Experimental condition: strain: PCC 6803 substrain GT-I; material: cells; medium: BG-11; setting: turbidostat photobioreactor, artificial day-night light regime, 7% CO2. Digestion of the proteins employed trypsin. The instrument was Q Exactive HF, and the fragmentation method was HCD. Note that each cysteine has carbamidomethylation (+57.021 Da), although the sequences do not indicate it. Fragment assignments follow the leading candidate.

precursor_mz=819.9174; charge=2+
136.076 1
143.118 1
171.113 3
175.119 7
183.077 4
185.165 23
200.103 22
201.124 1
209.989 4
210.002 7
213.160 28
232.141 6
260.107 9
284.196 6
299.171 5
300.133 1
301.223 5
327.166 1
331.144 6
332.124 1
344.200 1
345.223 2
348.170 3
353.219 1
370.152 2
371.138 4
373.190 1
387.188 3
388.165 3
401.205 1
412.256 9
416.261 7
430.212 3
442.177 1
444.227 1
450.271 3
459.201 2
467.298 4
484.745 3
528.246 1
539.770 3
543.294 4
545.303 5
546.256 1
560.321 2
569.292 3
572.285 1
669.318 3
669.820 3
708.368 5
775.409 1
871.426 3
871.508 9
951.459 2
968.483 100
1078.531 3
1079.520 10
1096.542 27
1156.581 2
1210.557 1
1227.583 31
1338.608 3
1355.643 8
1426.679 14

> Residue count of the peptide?
A total of 14 residues.

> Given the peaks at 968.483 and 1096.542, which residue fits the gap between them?
With a residue mass of 128.059, glutamine (Q) matches the gap of 128.059.

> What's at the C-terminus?
Arginine [R].

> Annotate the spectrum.
175.119 [y1], 232.141 [y2], 345.223 [y3], 416.261 [y4], 545.303 [y5], 708.368 [y6], 871.426 [y7], 968.483 [y8], 484.745 [y8^2+], 1096.542 [y9], 1227.583 [y10], 1355.643 [y11], 1426.679 [y12], 213.160 [b2], 284.196 [b3], 412.256 [b4], 543.294 [b5], 951.459 [y8-17], 1078.531 [y9-18], 1079.520 [y9-17], 539.770 [y9-18^2+], 1210.557 [y10-17], 1338.608 [y11-17], 669.318 [y11-18^2+], 185.165 [a2], 143.118 [internal-VA-28], 171.113 [internal-VA], 200.103 [internal-AQ], 260.107 [internal-QM], 299.171 [internal-VAQ], 331.144 [internal-AQM], 388.165 [internal-QMQ], 430.212 [internal-VAQM], 459.201 [internal-AQMQ], 136.076 [Imm-Y], 669.820 [y11-18^2+ isotope]

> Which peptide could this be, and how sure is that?
1. LVAQMQPYYEALGR 99%

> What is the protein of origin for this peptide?
Slr1535 protein (slr1535, P73420), residues 275 to 288.

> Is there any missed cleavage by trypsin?
Zero missed sites.

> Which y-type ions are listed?
y1, y2, y3, y4, y5, y6, y7, y8, y9, y10, y11 and y12.

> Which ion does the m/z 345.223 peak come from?
You are looking at y3 at m/z 345.223, which corresponds to the last 3 residues (LGR), charge 1+.